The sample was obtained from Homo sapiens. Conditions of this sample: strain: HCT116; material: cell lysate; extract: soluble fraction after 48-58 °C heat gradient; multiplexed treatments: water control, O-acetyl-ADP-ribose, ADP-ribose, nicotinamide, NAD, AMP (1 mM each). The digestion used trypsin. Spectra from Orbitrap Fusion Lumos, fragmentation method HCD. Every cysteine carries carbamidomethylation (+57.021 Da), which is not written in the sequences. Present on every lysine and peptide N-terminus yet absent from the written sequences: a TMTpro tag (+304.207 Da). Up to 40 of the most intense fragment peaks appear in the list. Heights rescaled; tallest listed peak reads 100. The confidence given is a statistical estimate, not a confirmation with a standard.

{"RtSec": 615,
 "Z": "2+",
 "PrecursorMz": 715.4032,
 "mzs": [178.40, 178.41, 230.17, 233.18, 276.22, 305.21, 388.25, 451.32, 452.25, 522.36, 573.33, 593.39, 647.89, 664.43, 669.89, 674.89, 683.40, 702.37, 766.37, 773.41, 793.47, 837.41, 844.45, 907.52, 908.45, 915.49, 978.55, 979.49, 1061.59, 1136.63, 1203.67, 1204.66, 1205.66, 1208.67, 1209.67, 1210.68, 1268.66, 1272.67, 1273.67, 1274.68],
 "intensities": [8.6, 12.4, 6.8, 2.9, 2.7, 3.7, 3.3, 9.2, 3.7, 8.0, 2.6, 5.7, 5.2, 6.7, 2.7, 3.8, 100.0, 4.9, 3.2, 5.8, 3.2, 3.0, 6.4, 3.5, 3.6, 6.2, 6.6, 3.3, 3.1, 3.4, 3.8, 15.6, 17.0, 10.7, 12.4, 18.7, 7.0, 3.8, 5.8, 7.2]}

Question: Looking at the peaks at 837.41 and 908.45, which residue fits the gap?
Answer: A residue mass of 71.04, that of alanine (A), matches the observed gap of 71.04.

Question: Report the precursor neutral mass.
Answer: The neutral mass is 1428.792 Da, from (m/z − 1.00728) × 2.

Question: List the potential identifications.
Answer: M[Oxidation]ANEAAAK
Chance of being right: 99%
Other candidates: none in contention

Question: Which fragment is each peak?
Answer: 451.32: y1; 522.36: y2; 593.39: y3; 664.43: y4; 793.47: y5; 907.52: y6; 978.55: y7; 452.25: b1; 766.37: b4; 837.41: b5; 908.45: b6; 979.49: b7; 573.33: b3-64; 702.37: b4-64; 773.41: b5-64; 844.45: b6-64; 915.49: b7-64; 683.40: precursor-64^2; 305.21: tag ion

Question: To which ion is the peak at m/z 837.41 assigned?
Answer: The peak at m/z 837.41 comes from b5, that is, the first 5 residues (MANEA), charge 1+.

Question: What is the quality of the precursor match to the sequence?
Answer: With a calculated m/z of 715.4019, the error comes to +1.9 ppm.

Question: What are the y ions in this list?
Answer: y1, y2, y3, y4, y5, y6 and y7.

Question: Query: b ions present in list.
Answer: b1, b4, b5, b6 and b7.